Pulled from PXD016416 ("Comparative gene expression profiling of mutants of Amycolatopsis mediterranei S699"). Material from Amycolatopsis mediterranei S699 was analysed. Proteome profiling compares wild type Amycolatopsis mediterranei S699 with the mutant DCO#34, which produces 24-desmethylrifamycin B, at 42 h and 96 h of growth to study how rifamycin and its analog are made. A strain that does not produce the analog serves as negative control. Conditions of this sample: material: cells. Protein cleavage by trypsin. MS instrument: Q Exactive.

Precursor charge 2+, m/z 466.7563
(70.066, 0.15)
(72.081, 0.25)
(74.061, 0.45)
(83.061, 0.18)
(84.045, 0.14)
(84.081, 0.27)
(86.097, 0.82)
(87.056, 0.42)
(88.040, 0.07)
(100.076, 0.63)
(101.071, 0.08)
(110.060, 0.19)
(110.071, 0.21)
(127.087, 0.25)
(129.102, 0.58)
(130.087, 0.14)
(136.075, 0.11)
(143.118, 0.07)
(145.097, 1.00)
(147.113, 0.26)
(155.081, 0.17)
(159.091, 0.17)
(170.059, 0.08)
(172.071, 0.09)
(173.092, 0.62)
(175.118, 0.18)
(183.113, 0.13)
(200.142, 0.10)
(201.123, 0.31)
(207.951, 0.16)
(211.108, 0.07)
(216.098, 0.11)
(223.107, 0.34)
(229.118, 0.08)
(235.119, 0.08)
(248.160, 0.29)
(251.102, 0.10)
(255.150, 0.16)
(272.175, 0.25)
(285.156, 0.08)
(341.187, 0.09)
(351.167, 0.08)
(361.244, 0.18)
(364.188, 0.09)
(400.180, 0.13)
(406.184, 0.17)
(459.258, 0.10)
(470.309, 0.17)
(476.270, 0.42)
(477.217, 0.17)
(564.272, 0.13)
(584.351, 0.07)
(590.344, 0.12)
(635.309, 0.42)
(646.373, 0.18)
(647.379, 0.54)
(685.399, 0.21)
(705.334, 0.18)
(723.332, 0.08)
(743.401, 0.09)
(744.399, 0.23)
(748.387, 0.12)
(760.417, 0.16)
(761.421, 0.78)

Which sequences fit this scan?
ATNGIDLTK
Certainty: confident
Runners-up: none

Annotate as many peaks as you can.
74.061 → Imm-T
84.081 → Imm-K-NH3
86.097 → Imm-L/I
87.056 → Imm-N
88.040 → Imm-D
129.102 → y1-H2O
130.087 → y1-NH3
145.097 → a2
147.113 → y1
155.081 → b2-H2O
173.092 → b2
248.160 → y2
285.156 → int. NGI
361.244 → y3
400.180 → int. NGID
476.270 → y4
646.373 → y6
760.417 → y7

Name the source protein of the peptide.
Chaperone protein DnaK (dnaK, A0A9R0P7W7), residues 218 to 226.

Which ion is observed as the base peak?
Assignment for m/z 145.097: a2, i.e. the first 2 residues (AT), charge 1+, minus CO.

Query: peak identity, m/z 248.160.
m/z 248.160, ion y2, the last 2 residues (TK), charge 1+.